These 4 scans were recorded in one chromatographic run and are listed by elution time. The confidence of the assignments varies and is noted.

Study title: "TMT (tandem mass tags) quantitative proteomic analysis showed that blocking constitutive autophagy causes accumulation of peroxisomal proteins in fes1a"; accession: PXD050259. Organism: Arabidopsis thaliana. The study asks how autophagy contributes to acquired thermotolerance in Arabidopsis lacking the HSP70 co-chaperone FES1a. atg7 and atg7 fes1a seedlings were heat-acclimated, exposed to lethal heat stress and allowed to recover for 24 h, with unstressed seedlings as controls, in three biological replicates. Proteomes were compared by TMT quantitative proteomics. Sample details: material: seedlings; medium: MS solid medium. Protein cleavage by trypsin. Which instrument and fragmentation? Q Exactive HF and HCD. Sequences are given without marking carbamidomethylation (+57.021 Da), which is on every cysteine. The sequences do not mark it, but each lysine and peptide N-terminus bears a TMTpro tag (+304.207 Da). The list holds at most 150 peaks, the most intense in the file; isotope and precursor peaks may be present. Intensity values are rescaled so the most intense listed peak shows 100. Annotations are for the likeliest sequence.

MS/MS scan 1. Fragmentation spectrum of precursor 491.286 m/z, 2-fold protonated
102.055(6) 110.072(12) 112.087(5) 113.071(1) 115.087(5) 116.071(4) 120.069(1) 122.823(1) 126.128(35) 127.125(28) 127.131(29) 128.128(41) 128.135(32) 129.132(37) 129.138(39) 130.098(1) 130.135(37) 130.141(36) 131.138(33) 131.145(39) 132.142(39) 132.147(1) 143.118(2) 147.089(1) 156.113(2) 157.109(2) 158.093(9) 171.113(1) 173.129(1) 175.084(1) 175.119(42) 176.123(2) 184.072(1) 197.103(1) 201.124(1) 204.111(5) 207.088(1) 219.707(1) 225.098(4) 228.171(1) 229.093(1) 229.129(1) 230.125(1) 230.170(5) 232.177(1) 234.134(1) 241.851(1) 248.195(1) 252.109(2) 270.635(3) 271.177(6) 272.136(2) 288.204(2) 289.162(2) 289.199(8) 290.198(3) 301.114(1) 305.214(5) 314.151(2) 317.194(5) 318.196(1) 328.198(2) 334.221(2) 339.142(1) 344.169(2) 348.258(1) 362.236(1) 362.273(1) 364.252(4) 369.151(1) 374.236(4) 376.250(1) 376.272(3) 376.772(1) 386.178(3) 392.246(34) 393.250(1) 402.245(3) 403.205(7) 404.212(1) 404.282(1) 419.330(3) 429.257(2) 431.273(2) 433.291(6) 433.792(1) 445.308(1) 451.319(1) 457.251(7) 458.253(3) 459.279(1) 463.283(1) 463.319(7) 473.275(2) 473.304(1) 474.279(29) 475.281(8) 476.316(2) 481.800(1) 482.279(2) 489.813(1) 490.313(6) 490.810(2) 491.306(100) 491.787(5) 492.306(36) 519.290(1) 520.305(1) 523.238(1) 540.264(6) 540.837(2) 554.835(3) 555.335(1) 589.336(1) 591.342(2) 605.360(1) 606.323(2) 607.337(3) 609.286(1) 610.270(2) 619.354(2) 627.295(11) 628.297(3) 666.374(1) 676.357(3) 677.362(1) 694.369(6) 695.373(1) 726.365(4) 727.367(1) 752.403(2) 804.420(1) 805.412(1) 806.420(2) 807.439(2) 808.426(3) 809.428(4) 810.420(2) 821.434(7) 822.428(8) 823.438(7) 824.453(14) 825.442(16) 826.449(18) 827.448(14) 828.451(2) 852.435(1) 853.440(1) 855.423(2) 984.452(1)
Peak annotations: 175.119: y1; 128.128: reporter ion; 131.145: reporter ion; 129.138: reporter ion; 132.142: reporter ion; 130.135: reporter ion; 129.132: reporter ion; 130.141: reporter ion; 126.128: reporter ion; 131.138: reporter ion; 128.135: reporter ion; 127.131: reporter ion; 127.125: reporter ion; 158.093: y1-NH3; 271.177: y2-NH3; 694.369: b5; 305.214: cleaved tag; 112.087: imm. R-NH3; 676.357: b5-H2O; 607.337: b4; 288.204: y2; 176.123: y1+i; 482.279: precursor-H2O^2; 606.323: y6; 157.109: y1-H2O; 520.305: b3; 376.250: b1; 677.362: b5-H2O+i; 666.374: a5; 463.283: b2; 348.258: a1; 519.290: y5; 695.373: b5+i; 132.147: reporter ion
Likeliest peptide: ASGSSIR [65%]; alternatively ASGSSLR [10%]
These differ only by I and L, which have the same mass.

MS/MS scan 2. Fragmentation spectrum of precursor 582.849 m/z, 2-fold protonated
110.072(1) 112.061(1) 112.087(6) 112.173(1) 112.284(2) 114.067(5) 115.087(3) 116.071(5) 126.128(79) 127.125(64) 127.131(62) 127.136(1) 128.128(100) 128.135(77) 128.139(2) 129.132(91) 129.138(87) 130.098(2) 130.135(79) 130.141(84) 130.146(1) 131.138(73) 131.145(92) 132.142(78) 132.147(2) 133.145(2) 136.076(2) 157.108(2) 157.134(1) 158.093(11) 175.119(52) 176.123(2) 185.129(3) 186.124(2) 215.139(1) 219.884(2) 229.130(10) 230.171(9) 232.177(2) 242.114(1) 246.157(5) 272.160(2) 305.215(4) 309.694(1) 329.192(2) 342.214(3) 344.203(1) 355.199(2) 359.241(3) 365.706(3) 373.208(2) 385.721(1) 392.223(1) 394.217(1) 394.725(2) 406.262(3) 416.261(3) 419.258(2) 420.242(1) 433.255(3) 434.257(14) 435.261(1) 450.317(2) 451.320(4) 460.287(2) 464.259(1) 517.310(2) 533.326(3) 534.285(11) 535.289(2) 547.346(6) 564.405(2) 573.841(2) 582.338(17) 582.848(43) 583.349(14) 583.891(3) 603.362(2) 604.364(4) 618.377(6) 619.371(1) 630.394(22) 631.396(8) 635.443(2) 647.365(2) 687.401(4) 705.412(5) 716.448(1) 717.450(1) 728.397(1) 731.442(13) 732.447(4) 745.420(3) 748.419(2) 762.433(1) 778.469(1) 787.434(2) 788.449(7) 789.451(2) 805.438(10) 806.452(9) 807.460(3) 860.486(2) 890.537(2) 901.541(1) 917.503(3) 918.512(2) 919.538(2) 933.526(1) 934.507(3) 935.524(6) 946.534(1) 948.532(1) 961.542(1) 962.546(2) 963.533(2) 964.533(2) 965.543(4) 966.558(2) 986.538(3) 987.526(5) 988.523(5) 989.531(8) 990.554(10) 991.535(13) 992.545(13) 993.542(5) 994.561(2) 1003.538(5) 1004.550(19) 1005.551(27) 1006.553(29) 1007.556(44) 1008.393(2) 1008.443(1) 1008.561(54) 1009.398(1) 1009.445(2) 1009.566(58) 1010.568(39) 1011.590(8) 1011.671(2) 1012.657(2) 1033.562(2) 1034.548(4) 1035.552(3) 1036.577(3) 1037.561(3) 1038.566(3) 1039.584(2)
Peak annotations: 128.128: reporter ion; 131.145: reporter ion; 129.132: reporter ion; 129.138: reporter ion; 130.141: reporter ion; 130.135: reporter ion; 126.128: reporter ion; 132.142: reporter ion; 128.135: reporter ion; 131.138: reporter ion; 127.125: reporter ion; 127.131: reporter ion; 175.119: y1; 582.848: precursor^2; 434.257: b1; 583.349: precursor^2+i; 731.442: y7; 158.093: y1-NH3; 229.130: y2-NH3; 806.452: b5; 788.449: b5-H2O; 618.377: b3; 112.087: imm. R-NH3; 547.346: b2; 705.412: b4; 246.157: y2; 305.215: cleaved tag; 687.401: b4-H2O; 732.447: y7+i; 342.214: y3-NH3; 807.460: b5+i; 359.241: y3; 406.262: a1; 272.160: internal IAS; 176.123: y1+i; 919.538: b6; 132.147: reporter ion; 128.139: reporter ion; 157.108: y1-H2O; 373.208: internal IAST; 789.451: b5-H2O+i; 133.145: reporter ion; 460.287: y4; 573.841: precursor-H2O^2; 435.261: b1+i; 901.541: b6-H2O; 130.146: reporter ion; 778.469: a5; 127.136: reporter ion
Likeliest peptide: EIASTLAR [90%]
Modified residues: only the fixed ones
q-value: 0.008
Protein: Prohibitin-3, mitochondrial (PHB3, O04331)
Protein's organism: Arabidopsis thaliana

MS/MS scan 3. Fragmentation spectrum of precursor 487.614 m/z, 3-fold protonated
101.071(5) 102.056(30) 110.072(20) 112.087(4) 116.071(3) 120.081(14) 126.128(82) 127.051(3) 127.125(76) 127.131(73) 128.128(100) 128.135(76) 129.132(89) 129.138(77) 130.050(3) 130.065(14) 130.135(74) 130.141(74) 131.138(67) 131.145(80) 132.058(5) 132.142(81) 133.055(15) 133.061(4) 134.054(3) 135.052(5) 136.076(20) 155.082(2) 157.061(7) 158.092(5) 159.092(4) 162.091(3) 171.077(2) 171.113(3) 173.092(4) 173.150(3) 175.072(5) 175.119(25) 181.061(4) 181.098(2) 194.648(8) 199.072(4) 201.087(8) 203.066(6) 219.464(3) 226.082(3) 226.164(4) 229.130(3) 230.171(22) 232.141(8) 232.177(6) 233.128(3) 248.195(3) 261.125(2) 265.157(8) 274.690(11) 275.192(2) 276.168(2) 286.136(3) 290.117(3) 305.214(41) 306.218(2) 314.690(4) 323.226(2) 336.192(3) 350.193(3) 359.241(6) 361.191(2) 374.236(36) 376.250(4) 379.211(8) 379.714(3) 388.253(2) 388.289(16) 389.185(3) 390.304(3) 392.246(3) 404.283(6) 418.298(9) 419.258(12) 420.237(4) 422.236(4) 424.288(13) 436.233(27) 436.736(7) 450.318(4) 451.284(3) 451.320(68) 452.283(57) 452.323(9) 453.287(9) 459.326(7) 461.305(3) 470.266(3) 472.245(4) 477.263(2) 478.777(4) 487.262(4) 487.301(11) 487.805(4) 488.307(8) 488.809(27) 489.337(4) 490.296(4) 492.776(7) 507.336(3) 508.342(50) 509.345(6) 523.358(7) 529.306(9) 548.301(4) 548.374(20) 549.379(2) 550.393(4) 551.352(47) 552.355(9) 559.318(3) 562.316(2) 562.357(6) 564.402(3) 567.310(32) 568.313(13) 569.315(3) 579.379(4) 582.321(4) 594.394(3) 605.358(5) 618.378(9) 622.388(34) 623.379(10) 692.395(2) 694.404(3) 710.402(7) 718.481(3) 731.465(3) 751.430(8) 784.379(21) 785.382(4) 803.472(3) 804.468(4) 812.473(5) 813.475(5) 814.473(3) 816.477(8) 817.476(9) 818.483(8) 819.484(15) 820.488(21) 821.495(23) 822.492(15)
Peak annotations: 128.128: reporter ion; 129.132: reporter ion; 126.128: reporter ion; 132.142: reporter ion; 131.145: reporter ion; 129.138: reporter ion; 127.125: reporter ion; 128.135: reporter ion; 130.135: reporter ion; 130.141: reporter ion; 127.131: reporter ion; 451.320: y1; 131.138: reporter ion; 452.283: b1; 508.342: y2; 551.352: b2; 305.214: cleaved tag; 622.388: b3; 102.056: imm. E; 120.081: imm. F; 424.288: a1; 453.287: b1+i; 452.323: y1+i; 552.355: b2+i; 751.430: b4; 523.358: a2; 710.402: y4; 509.345: y2+i; 605.358: y3-H2O; 226.164: y1^2; 594.394: a3; 306.218: cleaved tag+i; 692.395: y4-H2O
Likeliest peptide: FVAESDGK [90%]
Modified residues: only the fixed ones
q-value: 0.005

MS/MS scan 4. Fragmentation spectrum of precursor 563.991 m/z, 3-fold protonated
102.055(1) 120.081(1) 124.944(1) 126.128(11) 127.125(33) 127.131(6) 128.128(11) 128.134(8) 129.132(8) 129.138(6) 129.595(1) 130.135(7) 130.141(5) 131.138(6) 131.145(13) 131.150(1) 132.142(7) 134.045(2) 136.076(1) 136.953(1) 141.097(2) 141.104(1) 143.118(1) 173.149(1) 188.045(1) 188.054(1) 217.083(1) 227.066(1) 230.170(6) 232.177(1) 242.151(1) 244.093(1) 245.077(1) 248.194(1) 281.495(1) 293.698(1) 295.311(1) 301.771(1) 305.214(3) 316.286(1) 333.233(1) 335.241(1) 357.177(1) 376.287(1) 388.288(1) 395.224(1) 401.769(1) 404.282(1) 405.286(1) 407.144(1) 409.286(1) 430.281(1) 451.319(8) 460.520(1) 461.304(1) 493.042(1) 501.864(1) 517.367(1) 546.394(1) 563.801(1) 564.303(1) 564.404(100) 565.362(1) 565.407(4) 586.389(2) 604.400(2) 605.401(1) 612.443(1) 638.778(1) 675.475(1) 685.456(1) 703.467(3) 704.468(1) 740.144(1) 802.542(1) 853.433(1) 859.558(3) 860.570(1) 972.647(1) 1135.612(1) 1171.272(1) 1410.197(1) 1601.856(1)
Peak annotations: no assignments
Likeliest peptide: unknown